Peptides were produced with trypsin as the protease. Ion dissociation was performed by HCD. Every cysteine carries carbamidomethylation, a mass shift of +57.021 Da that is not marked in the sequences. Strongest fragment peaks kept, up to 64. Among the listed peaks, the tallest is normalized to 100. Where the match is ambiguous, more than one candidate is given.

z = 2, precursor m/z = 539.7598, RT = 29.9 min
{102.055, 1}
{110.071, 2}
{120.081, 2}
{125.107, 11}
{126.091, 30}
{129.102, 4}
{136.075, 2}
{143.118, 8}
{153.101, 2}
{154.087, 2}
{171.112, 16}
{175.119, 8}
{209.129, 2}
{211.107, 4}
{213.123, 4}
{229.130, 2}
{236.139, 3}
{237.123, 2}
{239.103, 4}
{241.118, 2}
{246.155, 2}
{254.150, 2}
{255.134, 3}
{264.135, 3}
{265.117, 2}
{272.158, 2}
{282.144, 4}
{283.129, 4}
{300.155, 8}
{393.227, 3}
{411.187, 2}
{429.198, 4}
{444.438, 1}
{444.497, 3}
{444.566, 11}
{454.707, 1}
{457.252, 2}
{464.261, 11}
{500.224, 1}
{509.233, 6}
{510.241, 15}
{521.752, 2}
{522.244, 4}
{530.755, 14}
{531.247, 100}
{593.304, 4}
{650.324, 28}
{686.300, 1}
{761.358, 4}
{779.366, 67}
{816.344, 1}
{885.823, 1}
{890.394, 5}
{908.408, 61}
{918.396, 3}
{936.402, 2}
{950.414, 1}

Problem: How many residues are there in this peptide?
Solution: 9 amino acid residues.

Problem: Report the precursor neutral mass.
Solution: Result 1077.505 Da; calc: (m/z − 1.00728) × 2.

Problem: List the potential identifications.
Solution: [+42.0106]-KEEGEAFAR
Confidence in the match: 99%
Competing matches: none found

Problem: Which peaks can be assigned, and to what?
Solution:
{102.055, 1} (imm E)
{110.071, 2} (?)
{120.081, 2} (imm F)
{125.107, 11} (?)
{126.091, 30} (?)
{129.102, 4} (?)
{136.075, 2} (?)
{143.118, 8} (a1)
{153.101, 2} (?)
{154.087, 2} (?)
{171.112, 16} (b1)
{175.119, 8} (y1)
{209.129, 2} (?)
{211.107, 4} (?)
{213.123, 4} (?)
{229.130, 2} (y2-NH3)
{236.139, 3} (?)
{237.123, 2} (?)
{239.103, 4} (?)
{241.118, 2} (?)
{246.155, 2} (y2)
{254.150, 2} (?)
{255.134, 3} (?)
{264.135, 3} (?)
{265.117, 2} (?)
{272.158, 2} (a2)
{282.144, 4} (b2-H2O)
{283.129, 4} (b2-NH3)
{300.155, 8} (b2)
{393.227, 3} (y3)
{411.187, 2} (b3-H2O)
{429.198, 4} (b3)
{444.438, 1} (?)
{444.497, 3} (?)
{444.566, 11} (?)
{454.707, 1} (y8 2+)
{457.252, 2} (?)
{464.261, 11} (y4)
{500.224, 1} (?)
{509.233, 6} (?)
{510.241, 15} (?)
{521.752, 2} (?)
{522.244, 4} (?)
{530.755, 14} (prec-H2O 2+)
{531.247, 100} (prec-NH3 2+)
{593.304, 4} (y5)
{650.324, 28} (y6)
{686.300, 1} (b6)
{761.358, 4} (y7-H2O)
{779.366, 67} (y7)
{816.344, 1} (b7-NH3)
{885.823, 1} (?)
{890.394, 5} (y8-H2O)
{908.408, 61} (y8)
{918.396, 3} (?)
{936.402, 2} (?)
{950.414, 1} (?)

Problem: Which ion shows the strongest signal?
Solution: m/z 531.247 is identified as prec-NH3 2+, representing the whole peptide after loss of ammonia.